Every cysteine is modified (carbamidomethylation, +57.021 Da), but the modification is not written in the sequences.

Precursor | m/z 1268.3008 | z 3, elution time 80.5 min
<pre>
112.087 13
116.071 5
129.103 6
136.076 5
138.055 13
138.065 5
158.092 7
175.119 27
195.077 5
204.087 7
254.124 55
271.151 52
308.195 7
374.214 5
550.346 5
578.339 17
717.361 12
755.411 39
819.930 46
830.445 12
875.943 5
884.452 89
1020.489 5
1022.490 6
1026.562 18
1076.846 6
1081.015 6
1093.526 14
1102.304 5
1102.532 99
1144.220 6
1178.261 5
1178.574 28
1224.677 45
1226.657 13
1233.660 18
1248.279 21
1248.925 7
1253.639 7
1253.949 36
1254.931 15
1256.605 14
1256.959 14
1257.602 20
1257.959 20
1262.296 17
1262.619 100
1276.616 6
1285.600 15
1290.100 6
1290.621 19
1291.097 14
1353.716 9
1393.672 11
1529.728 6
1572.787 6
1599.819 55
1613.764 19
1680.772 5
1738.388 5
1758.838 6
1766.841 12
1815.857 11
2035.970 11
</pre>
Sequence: NRPPLPAGTNSKGPPDFSSDEEREPTPVLGSGAAAAGR
How sure: 0.90
Next best: none in contention
Modified residues: none
Elemental formula: C161H256N50O57
Calculated mass: 3801.8670 Da
Error: +3.6 ppm
Explained intensity: 69%
Species: Homo sapiens
Fragment matches:
* 112.087 = R-NH3 immonium
* 158.092 = y_1-NH3
* 175.119 = y_1
* 254.124 = b_2-NH3
* 271.151 = b_2
* 308.195 = internal PPL
* 374.214 = y_4
* 550.346 = a_5
* 578.339 = b_5
* 717.361 = y_9
* 755.411 = y_16++
* 819.930 = y_17++
* 830.445 = y_10
* 875.943 = y_18-NH3++
* 884.452 = y_18++
* 1020.489 = y_21-NH3++
* 1026.562 = y_12
* 1093.526 = y_22-H2O++
* 1102.532 = y_22++
* 1224.677 = y_14
* 1233.660 = b_12
* 1262.296 = precursor-H2O+++
* 1262.619 = precursor-NH3+++
* 1276.616 = y_26-H2O++
* 1285.600 = y_26++
* 1290.100 = b_24++
* 1353.716 = y_15
* 1599.819 = b_16
* 1766.841 = y_36++
* 2035.970 = b_20

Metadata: Material from Homo sapiens was analysed. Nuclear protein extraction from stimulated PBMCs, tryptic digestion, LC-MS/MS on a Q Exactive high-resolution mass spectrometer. Sample details: material: peripheral blood mononuclear cells; treatment: inflammatory stimulation; extract: nuclear proteins; method: Q Exactive LC-MS/MS. Protease used: trypsin. Fragment ions were generated by HCD.